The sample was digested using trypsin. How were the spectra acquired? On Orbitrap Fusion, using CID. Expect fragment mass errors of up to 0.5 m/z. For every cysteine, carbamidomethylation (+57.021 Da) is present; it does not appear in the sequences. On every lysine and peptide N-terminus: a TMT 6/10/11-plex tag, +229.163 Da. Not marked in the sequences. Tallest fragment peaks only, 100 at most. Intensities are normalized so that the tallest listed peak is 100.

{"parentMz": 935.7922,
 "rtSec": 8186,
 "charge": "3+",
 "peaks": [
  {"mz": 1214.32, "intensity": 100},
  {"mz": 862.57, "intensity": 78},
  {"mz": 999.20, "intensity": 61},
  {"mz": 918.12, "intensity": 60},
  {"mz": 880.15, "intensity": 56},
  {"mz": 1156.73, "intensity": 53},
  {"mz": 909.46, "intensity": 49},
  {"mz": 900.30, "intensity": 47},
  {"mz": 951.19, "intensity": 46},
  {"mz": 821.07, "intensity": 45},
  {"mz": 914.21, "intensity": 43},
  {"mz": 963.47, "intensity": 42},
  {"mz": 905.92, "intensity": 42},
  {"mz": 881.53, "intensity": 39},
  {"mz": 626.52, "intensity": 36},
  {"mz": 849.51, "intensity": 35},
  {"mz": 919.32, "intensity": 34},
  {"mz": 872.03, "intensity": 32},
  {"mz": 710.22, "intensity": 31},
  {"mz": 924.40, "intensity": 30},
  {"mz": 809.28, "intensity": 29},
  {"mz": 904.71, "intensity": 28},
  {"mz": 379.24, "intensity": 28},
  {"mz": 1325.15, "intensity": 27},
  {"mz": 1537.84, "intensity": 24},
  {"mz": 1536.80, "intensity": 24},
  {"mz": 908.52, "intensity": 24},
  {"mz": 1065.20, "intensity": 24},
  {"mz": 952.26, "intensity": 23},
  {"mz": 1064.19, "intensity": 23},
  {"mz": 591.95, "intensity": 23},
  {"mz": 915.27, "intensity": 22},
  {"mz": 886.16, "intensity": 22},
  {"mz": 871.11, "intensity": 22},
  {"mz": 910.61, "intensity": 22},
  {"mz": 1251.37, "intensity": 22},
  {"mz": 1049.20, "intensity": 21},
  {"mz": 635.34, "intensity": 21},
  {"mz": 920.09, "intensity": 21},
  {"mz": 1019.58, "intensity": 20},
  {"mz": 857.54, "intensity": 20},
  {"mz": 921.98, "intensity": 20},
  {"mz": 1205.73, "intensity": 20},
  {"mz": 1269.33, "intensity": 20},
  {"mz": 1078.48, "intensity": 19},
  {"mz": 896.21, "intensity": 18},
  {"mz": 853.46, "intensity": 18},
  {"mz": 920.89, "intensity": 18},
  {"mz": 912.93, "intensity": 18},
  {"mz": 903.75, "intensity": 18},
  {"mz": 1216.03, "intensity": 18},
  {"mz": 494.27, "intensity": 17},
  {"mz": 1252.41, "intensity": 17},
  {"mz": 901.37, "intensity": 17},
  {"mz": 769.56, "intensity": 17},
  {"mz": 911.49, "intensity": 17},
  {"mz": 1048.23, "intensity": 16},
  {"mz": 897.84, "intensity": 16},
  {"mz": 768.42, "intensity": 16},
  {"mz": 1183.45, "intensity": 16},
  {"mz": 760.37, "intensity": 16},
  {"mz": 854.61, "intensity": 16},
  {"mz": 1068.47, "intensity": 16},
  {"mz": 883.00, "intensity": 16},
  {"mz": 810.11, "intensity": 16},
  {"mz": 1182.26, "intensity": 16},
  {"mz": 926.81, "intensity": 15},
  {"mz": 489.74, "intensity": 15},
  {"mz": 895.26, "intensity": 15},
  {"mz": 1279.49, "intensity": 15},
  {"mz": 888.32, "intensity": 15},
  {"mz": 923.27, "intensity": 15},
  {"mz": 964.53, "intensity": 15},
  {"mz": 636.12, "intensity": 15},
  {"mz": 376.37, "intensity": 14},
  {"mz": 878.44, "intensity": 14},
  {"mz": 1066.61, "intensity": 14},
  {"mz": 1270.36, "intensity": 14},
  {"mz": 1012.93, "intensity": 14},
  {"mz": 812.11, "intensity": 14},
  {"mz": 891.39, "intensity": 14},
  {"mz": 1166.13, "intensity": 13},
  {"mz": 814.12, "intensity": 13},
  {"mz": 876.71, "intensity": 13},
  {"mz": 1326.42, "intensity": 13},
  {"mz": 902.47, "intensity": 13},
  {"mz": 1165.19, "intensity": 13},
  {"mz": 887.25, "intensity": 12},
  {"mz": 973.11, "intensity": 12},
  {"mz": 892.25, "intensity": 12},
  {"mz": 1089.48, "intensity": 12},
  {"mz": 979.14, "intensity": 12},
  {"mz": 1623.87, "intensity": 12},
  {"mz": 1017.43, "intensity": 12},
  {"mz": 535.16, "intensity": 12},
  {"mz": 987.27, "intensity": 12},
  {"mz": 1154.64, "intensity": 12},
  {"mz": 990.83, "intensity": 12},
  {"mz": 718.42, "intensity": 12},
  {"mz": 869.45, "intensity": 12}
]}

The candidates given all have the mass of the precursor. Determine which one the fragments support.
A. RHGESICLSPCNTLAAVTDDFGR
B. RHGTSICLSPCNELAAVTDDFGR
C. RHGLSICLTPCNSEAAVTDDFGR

RHGESICLSPCNTLAAVTDDFGR, option A.

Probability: 0.99
Fragment assignments:
y3	379.24
y4	494.27
b7^2+	535.16
b8^2+	591.95
b9^2+	635.34
y6	710.22
y7	809.28
y7 isotope	810.11
b12^2+	821.07
b13-H2O^2+	862.57
y8	880.15
b6-H2O	891.39
b6	909.46
b6 isotope	910.61
y9	951.19
y9 isotope	952.26
b15^2+	963.47
b16^2+	999.20
b19^2+	1156.73
b20^2+	1214.32
y12	1279.49
y14	1536.80
y14 isotope	1537.84